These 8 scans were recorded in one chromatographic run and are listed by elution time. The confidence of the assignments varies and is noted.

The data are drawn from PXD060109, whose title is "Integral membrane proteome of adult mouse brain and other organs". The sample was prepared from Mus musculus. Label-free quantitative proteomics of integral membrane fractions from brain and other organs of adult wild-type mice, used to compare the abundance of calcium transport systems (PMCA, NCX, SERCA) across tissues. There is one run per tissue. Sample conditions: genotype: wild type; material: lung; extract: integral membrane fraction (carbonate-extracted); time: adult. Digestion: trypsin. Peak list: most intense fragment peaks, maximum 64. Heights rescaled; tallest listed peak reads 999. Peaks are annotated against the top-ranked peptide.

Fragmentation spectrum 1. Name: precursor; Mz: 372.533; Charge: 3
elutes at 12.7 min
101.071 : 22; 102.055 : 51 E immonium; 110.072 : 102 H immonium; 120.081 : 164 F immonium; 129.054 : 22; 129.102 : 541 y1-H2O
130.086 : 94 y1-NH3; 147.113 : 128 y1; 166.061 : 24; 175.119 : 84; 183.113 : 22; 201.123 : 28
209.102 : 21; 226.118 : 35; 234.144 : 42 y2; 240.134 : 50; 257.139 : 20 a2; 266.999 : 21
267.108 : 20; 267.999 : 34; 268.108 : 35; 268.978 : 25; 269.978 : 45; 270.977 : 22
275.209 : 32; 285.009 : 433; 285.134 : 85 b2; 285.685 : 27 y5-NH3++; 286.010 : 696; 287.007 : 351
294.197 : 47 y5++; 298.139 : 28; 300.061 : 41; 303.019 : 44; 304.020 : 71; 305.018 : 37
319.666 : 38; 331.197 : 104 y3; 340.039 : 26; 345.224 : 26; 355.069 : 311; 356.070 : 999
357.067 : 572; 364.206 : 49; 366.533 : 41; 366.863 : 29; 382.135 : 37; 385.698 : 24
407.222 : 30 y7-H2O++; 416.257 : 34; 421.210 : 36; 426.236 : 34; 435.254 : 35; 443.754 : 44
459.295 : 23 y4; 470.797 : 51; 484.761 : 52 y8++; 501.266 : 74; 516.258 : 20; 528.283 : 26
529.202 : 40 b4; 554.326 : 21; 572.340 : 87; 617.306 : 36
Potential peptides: {"FHEDKKPSK": "95%"}

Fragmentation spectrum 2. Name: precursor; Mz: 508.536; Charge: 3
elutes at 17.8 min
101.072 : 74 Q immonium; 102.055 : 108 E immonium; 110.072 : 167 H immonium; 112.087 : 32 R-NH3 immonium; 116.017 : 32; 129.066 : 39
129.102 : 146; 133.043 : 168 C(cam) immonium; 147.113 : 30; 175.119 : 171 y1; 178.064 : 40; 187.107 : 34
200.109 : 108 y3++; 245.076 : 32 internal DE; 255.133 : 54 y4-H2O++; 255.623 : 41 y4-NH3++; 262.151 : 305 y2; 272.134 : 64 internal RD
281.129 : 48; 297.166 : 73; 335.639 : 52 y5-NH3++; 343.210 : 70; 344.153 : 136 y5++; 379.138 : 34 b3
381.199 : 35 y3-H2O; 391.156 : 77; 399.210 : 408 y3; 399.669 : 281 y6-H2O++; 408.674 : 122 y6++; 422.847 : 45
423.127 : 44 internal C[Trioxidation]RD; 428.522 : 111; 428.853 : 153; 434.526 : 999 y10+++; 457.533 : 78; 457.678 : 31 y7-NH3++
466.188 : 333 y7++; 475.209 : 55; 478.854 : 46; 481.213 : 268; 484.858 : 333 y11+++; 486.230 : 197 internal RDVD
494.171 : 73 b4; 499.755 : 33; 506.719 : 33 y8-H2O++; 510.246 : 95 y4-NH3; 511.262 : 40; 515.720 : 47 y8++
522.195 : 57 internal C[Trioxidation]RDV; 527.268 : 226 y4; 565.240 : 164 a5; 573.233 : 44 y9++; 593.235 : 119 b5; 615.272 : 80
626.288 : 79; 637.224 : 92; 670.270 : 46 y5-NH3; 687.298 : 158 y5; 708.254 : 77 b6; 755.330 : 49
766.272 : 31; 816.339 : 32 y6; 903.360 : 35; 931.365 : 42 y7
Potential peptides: {"AC[Trioxidation]RDVDEC[Carbamidomethyl]QHSR": "85%", "something else": "15%"}

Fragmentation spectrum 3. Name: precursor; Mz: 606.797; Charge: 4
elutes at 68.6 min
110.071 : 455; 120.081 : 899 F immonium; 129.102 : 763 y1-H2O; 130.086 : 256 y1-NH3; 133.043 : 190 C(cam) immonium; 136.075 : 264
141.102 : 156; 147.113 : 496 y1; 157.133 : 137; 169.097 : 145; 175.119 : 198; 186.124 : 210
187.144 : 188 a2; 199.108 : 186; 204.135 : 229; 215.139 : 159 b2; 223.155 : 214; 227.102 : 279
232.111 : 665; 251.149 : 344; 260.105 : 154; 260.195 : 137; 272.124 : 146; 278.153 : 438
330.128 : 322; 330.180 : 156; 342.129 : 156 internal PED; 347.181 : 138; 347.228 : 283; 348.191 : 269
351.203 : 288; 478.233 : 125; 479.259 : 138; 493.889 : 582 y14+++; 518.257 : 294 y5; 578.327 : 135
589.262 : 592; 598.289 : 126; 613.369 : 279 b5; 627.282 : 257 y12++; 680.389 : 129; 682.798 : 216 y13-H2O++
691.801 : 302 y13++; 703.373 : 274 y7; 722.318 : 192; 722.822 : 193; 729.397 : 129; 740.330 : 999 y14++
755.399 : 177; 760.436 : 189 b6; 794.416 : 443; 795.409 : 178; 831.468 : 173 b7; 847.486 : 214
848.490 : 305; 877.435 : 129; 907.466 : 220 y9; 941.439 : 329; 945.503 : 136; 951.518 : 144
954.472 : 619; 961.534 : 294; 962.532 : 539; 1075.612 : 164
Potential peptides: {"ITNK[Carbamidomethyl]VFANPEDC[Carbamidomethyl]AGFGKGENAK": "70%", "something else": "30%"}

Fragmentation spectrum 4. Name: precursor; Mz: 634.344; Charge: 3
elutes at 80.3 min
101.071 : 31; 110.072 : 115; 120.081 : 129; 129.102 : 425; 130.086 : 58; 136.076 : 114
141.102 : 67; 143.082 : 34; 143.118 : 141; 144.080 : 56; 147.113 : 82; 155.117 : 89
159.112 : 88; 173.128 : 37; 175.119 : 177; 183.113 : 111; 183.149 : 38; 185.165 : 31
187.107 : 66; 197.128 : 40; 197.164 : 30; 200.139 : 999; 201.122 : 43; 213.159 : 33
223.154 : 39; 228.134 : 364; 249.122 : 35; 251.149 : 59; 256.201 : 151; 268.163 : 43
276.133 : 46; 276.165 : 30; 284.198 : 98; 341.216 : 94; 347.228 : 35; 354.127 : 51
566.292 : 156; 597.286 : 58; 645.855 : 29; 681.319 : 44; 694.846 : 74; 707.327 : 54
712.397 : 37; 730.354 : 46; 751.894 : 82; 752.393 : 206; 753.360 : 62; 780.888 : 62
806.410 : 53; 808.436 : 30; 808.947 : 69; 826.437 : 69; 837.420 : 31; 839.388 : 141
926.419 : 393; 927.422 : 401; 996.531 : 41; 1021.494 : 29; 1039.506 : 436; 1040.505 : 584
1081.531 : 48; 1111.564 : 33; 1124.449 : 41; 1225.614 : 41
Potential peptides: not identified

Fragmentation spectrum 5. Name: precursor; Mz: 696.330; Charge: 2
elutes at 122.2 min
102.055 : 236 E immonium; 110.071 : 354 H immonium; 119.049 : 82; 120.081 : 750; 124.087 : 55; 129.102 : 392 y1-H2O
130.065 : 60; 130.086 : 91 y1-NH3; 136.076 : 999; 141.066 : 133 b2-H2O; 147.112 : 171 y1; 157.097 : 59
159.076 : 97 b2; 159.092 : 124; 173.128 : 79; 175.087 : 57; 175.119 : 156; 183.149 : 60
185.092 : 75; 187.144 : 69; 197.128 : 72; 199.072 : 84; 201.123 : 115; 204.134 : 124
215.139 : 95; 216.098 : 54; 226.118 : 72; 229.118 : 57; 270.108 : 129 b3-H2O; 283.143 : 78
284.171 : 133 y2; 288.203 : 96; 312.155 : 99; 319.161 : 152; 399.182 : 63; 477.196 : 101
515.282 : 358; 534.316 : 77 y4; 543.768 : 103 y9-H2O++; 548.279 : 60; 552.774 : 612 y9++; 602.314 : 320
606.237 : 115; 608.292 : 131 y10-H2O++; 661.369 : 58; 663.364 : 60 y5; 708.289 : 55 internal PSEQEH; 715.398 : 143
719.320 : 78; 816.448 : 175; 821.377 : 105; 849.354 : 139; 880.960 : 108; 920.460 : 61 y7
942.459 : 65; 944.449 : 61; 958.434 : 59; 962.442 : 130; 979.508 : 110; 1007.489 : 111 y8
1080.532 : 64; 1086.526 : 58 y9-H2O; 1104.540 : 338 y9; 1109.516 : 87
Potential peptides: {"ASEPSEQEHLHK": "99%"}

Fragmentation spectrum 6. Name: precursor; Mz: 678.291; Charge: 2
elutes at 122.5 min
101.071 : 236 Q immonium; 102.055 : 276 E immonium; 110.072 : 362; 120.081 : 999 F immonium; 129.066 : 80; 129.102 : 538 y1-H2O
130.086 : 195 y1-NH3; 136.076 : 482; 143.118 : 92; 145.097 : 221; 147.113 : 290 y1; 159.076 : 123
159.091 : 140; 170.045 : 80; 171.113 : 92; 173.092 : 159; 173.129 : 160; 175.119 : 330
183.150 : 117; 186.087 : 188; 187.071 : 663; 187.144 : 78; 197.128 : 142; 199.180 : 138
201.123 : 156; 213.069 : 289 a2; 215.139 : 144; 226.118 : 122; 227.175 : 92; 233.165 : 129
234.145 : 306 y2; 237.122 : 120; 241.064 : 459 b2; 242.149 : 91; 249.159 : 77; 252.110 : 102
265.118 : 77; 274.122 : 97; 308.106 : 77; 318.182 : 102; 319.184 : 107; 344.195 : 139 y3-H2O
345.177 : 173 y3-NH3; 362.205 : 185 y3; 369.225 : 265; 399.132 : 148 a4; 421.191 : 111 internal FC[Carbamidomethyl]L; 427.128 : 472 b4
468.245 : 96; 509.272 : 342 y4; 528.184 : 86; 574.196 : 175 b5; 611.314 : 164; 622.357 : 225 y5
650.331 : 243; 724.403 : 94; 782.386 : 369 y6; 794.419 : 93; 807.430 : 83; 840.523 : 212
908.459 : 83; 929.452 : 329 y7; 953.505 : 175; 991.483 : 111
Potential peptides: {"C[Pyro-carbamidomethyl]PGEFC[Carbamidomethyl]LFQSK": "75%", "something else": "25%"}

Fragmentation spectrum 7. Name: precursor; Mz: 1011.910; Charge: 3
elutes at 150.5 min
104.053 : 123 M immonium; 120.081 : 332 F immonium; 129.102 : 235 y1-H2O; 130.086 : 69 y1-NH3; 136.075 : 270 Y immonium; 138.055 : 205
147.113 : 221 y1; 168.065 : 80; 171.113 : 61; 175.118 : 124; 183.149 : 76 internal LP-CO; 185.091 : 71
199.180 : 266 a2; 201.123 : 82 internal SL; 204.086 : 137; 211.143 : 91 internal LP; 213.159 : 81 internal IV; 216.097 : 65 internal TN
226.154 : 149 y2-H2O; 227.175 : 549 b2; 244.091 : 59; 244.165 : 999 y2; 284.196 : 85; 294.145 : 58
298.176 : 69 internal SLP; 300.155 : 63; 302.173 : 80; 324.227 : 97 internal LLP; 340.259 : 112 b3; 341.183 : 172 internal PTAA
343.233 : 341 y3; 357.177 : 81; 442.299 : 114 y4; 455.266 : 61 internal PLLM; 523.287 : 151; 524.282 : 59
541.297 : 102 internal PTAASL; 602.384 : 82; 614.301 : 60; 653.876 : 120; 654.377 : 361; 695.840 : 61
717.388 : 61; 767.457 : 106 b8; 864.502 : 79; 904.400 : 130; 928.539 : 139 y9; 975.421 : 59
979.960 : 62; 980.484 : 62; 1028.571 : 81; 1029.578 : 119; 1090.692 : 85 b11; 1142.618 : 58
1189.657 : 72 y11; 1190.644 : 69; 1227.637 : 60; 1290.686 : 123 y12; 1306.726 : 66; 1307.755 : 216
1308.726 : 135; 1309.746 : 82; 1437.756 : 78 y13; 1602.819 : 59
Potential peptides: {"LLLPTAASLPLLMVYFTNFGNTTIVVPK": "90%"}

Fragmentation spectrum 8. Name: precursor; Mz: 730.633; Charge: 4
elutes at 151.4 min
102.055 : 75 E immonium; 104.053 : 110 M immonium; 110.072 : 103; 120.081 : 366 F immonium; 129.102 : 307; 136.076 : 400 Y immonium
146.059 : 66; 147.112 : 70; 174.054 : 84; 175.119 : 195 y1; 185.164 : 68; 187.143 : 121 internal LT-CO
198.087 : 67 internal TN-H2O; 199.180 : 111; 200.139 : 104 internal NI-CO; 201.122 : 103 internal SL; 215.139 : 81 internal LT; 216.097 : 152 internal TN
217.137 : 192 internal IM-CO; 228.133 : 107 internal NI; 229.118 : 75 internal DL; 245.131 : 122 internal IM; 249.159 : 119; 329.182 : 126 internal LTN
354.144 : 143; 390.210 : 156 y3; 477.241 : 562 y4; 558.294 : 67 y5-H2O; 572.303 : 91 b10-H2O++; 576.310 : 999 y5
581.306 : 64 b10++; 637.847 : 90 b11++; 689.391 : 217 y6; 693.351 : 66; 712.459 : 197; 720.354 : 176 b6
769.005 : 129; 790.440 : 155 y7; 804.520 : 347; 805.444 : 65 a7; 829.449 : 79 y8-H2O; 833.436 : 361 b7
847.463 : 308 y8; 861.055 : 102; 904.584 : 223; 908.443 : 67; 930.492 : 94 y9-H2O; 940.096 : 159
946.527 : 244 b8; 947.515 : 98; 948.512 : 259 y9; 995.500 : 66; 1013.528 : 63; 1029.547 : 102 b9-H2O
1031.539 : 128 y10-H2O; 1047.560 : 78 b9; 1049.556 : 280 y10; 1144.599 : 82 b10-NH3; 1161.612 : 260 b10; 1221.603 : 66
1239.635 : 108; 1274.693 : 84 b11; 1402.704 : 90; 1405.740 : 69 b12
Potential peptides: {"KFSLEDLLTNIMIYWTTGTIVSSQR isolated at M+3": "90%"}